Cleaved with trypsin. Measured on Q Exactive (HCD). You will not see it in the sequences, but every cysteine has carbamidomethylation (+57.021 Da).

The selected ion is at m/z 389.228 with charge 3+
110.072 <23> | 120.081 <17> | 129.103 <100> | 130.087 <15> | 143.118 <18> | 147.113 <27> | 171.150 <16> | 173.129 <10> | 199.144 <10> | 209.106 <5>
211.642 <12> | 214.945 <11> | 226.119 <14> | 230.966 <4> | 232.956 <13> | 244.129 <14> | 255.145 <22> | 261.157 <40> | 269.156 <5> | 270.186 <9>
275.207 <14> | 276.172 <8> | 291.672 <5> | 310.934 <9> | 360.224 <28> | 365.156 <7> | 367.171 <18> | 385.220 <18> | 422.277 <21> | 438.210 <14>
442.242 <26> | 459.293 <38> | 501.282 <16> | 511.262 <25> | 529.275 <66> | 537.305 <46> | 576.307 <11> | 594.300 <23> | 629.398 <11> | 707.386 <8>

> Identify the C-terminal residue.
Residue: lysine (K).

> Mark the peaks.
{"147.113": "y1 +K", "261.157": "y2 +N", "360.224": "y3 +V", "459.293": "y4 +V", "629.398": "y6 +GI", "367.171": "b3 +TQH", "438.210": "b4 +A", "594.300": "b6 +VG", "707.386": "b7 +I", "129.103": "y1-H2O", "130.087": "y1-NH3", "244.129": "y2-NH3", "501.282": "b10-H2O^2", "110.072": "H immonium"}

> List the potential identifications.
TQHAVGIVVNK
Certainty: 99%
Other possibilities: none in contention